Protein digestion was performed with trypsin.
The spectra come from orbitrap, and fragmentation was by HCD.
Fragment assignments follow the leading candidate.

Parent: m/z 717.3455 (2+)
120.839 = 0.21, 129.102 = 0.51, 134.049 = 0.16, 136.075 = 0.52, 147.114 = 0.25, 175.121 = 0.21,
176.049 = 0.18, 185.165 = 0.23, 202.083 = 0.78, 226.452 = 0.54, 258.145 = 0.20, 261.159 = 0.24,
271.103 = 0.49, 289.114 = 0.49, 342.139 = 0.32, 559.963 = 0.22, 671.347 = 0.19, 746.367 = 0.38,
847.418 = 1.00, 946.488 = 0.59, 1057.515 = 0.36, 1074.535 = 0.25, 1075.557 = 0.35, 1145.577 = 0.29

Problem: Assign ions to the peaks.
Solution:
- 147.114: y1 +K
- 261.159: y2 +N
- 746.367: y6
- 847.418: y7 +T
- 946.488: y8 +V
- 1074.535: y9 +Q
- 1145.577: y10 +A
- 202.083: b2 +SN
- 289.114: b3 +S
- 129.102: y1-H2O
- 1057.515: y9-NH3
- 271.103: b3-H2O
- 342.139: b4-H2O

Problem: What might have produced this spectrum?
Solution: SNSAQVTDIEQNK - confident

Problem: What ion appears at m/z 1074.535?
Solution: Identity of m/z 1074.535: y9 - the last 9 residues (QVTDIEQNK), charge 1+.

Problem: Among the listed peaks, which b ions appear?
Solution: b2 and b3.